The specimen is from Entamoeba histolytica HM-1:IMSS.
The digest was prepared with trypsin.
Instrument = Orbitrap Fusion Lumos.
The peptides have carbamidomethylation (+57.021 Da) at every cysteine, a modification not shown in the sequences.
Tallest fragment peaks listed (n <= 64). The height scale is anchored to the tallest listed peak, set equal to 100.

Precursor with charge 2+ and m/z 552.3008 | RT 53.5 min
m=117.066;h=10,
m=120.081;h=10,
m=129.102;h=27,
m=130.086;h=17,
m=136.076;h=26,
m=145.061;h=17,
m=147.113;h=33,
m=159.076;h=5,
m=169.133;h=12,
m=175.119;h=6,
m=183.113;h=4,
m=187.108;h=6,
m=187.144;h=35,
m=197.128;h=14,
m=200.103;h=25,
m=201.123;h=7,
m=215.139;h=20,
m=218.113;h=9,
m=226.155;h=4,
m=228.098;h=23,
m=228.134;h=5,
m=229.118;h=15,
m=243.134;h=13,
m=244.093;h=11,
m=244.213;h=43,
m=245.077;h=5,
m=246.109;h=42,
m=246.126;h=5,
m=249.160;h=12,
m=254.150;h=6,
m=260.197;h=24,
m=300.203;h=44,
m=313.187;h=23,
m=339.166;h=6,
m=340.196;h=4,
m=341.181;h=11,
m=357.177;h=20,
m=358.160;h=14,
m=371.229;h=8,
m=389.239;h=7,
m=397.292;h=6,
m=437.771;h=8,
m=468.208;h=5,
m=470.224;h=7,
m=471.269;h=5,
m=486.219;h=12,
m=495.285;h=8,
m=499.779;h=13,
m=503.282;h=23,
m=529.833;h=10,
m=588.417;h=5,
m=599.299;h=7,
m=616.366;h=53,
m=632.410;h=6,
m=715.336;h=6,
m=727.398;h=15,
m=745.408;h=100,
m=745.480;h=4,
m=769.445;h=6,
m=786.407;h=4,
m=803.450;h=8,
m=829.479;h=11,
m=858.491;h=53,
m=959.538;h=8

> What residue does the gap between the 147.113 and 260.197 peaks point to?
Subtraction gives 113.084, which matches the residue mass of leucine or isoleucine (L/I) (113.084).

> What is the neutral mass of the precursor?
1102.587 Da, where the mass equals 2 times (m/z − 1.00728).

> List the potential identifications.
SGTLELNELK
How sure: 99%

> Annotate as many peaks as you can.
y1 +K = 147.113, y2 +L = 260.197, y3 +E = 389.239, y4 +N = 503.282, y5 +L = 616.366, y6 +E = 745.408, y7 +L = 858.491, y8 +T = 959.538, b2 +SG = 145.061, b3 +T = 246.109, y1-H2O = 129.102, y1-NH3 = 130.086, y3-H2O = 371.229, y6-H2O = 727.398, y8-H2O++ = 471.269, y9-H2O++ = 499.779, b3-H2O = 228.098, b4-H2O = 341.181, b5-H2O = 470.224, a2 = 117.066, a3 = 218.113, GT internal = 159.076, TL-CO internal = 187.144, TL-H2O internal = 197.128, TL internal = 215.139, LN internal = 228.134, LE internal = 243.134, NE internal = 244.093, ELN-H2O internal = 339.166, ELN internal = 357.177, ELNE internal = 486.219